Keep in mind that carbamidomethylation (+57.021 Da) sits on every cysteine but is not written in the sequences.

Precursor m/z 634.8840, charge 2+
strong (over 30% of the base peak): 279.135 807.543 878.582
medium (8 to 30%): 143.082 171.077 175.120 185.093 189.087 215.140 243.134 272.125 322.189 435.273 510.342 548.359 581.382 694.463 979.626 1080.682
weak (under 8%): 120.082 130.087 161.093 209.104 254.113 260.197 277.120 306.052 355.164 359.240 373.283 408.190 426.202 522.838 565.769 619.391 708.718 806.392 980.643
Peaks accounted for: 260.20 (y2); 373.28 (y3); 510.34 (y4); 581.38 (y5); 694.46 (y6); 807.54 (y7); 878.58 (y8); 979.63 (y9); 1080.68 (y10); 189.09 (b2); 130.09 (y1-17); 171.08 (b2-18); 272.13 (b3-18); 161.09 (a2); 209.10 (int AH); 322.19 (int IAH); 435.27 (int LIAH)
Proposed sequence: STTTALIAHIIK (confidence 99%)
Modified residues: none; Formula: C57H101N15O17; Calculated mass: 1267.7500 Da; Explained intensity: 52%; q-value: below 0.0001; Species: Brucella abortus; Precursor neutral mass: 1267.753 Da

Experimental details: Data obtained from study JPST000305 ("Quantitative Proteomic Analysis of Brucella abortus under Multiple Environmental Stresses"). Sample source (organism): Brucella abortus. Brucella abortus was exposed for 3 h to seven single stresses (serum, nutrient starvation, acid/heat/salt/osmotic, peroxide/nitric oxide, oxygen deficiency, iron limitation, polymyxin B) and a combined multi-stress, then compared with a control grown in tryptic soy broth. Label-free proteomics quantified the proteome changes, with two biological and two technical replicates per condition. Digestion enzyme: trypsin. MS used: Q Exactive.